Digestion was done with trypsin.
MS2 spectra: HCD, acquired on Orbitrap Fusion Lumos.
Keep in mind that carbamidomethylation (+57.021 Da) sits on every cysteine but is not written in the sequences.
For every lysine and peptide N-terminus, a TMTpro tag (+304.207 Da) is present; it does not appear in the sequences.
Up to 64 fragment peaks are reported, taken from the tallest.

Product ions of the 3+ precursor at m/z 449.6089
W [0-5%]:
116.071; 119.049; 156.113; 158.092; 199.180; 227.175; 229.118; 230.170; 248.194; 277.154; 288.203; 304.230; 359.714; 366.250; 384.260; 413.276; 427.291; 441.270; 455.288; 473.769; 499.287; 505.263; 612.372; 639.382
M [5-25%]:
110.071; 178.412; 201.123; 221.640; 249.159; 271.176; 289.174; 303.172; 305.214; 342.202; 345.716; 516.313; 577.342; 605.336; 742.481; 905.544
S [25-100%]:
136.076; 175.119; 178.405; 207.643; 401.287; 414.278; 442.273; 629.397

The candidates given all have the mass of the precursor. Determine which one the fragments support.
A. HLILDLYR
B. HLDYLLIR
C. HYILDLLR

The peptide is HYILDLLR (C).

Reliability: firm
Interpreted peaks:
110.071	imm H
136.076	imm Y
158.092	y1-NH3
175.119	y1
199.180	IL-CO internal
201.123	LD-CO internal
221.640	b1++
227.175	IL internal
229.118	LD internal
249.159	YI-CO internal
271.176	y2-NH3
277.154	YI internal
288.203	y2
303.172	b2++
305.214	tag ion
342.202	ILD internal
359.714	b3++
384.260	y3-NH3
401.287	y3
414.278	a1
442.273	b1
455.288	ILDL internal
473.769	b5++
499.287	y4-NH3
505.263	YILD internal
516.313	y4
577.342	a2
605.336	b2
612.372	y5-NH3
629.397	y5
742.481	y6
905.544	y7